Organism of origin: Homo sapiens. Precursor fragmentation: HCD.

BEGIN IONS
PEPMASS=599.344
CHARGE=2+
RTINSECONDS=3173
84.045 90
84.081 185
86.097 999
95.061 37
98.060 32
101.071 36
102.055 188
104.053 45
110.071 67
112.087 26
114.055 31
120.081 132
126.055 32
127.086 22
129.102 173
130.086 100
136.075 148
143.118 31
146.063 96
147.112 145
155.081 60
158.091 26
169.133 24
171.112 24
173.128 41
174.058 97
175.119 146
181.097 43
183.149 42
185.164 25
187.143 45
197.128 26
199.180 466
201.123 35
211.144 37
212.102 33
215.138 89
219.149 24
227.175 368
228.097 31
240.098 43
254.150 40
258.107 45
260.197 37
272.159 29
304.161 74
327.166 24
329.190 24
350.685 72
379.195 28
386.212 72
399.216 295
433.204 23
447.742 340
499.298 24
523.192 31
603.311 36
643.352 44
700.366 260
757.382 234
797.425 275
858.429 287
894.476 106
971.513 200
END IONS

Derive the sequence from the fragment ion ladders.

Since the precursor at m/z 599.344 has charge 2+, its neutral mass is 1196.673 Da.

y ladder as read from the C-terminus, with water plus a proton (19.018) as the base:
y1 175.119: +156.101 = R
y2 304.161: +129.042 = E
y3 433.204: +129.043 = E
y5 603.311: +170.107 = a mass that would fit A + V, or G + L/I
y6 700.366: +97.055 = P
y7 757.382: +57.016 = G
y8 858.429: +101.047 = T
y9 971.513: +113.084 = L/I
Last y ion to whole peptide (MH+): 226.17 = possibly L/I + L/I

From these steps alone: (226.17 Da)LTGP(170.107 Da)EER. L is written for L/I.

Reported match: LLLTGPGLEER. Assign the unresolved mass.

226.17 = LL (calculated 226.168)
170.107 = GL (calculated 170.106)
Calculated mass 1196.676 Da; observed 1196.673 Da.

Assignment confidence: 99%
Annotation:
ion	m/z
y1+	175.12
y2+	304.16
y3+	433.20
y5+	603.31
y6+	700.37
y6++	350.69
y7+	757.38
y7++	379.20
y8+	858.43
y9+	971.51
b2+	227.18
y1-NH3+	158.09
a2+	199.18
internal-GP-CO	127.09
internal-GL-CO	143.12
internal-GP	155.08
internal-GL	171.11
internal-LT-CO	187.14
internal-LT-H2O	197.13
internal-GPG	212.10
internal-LT	215.14
internal-LTG-H2O	254.15
internal-LTG	272.16
immonium E-H2O	84.05
immonium L/I	86.10
immonium E	102.06
immonium R-NH3	112.09